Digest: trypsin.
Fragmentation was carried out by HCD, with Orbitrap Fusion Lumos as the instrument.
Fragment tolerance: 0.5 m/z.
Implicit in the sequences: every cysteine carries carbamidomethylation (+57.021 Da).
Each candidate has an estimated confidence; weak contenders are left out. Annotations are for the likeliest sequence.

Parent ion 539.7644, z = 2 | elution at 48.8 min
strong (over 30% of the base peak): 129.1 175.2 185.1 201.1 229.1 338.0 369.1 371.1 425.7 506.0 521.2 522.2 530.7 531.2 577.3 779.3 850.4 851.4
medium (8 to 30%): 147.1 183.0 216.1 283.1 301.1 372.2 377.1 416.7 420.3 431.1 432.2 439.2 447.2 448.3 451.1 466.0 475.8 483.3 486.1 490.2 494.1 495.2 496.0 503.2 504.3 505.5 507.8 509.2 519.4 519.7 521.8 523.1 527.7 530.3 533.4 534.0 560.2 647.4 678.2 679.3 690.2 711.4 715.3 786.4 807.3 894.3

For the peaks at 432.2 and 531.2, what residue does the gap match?
A difference of 99.0 is observed; it matches valine (V), residue mass 99.1.

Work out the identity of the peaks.
y1 (175.2); y3 (432.2); y4 (531.2); y5 (678.2); y6 (779.3); y7 (850.4); y7 2+ (425.7); y8 2+ (490.2); b2 (229.1); b6 (647.4); a2 (201.1); parent-H2O 2+ (530.7); y7 M+1 (851.4)

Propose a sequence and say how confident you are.
VEATM(ox)VEQR
P(correct): 0.99
Other possibilities: none close

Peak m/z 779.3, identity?
m/z 779.3: y6, the last 6 residues (TMVEQR), charge 1+.

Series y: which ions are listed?
y1, y3, y4, y5, y6, y7 and y8.

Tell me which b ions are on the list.
b2 and b6.

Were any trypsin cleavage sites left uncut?
No missed cleavages.